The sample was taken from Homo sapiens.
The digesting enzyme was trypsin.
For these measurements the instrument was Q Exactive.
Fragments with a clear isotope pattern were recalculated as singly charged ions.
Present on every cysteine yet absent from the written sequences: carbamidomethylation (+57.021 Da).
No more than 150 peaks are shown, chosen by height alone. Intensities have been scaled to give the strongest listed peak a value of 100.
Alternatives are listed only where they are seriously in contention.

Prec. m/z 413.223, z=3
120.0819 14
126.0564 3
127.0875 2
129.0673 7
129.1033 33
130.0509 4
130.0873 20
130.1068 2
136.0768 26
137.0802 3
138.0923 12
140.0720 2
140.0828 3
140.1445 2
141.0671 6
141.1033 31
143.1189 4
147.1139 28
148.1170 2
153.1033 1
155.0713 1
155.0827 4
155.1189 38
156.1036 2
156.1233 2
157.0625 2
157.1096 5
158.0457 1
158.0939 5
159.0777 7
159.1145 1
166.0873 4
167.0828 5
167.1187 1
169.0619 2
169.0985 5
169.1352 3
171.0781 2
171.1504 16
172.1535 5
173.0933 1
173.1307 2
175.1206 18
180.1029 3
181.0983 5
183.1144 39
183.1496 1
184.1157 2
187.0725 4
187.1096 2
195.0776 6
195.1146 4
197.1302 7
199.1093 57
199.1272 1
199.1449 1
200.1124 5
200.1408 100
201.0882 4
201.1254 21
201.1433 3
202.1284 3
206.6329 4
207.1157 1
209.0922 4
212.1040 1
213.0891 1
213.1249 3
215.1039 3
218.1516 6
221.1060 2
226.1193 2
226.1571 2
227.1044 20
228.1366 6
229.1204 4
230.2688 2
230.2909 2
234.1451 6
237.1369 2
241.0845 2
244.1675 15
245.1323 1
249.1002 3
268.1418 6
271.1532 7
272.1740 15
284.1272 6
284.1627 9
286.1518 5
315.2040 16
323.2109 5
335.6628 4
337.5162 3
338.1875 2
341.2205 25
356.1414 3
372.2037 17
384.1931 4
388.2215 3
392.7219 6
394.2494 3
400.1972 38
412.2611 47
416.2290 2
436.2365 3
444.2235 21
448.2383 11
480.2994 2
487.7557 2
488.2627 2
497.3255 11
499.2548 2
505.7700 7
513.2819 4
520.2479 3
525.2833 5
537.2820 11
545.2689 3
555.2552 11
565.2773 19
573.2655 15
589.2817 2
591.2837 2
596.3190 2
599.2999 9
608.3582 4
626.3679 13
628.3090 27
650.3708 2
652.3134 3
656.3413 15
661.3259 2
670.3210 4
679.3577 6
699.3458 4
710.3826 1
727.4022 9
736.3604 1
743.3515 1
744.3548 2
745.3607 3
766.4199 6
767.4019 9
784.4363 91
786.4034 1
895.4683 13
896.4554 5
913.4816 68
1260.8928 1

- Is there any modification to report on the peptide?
  No, none.

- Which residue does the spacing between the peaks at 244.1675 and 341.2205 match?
  The peaks are 97.0530 apart, matching proline (P) with residue mass 97.0528.

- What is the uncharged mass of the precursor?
  Using (m/z − 1.00728) × 3, the mass is 1236.647 Da.

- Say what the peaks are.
  147.1139 y1 +K, 244.1675 y2 +P, 341.2205 y3 +P, 497.3255 y4 +R, 626.3679 y5 +E, 784.4363 y7 +GT, 392.7219 y7(2+), 913.4816 y8 +E, 505.7700 y9(2+) +P, 337.5162 y9(3+), 228.1366 b2 +NL, 129.1033 y1-H2O, 130.0873 y1-NH3, 226.1571 y2-H2O, 323.2109 y3-H2O, 480.2994 y4-NH3, 608.3582 y5-H2O, 710.3826 y6-NH3, 766.4199 y7-H2O, 895.4683 y8-H2O, 896.4554 y8-NH3, 448.2383 y8-H2O(2+), 537.2820 b10-H2O(2+), 200.1408 a2, 284.1272 internal PEG, 444.2235 internal GTER, 670.3210 internal PEGTER, 130.1068 y1-H2O M+1, 148.1170 y1 M+1, 201.1433 a2 M+1

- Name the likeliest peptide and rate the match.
  NLPEGTERPPK
P(correct): 0.99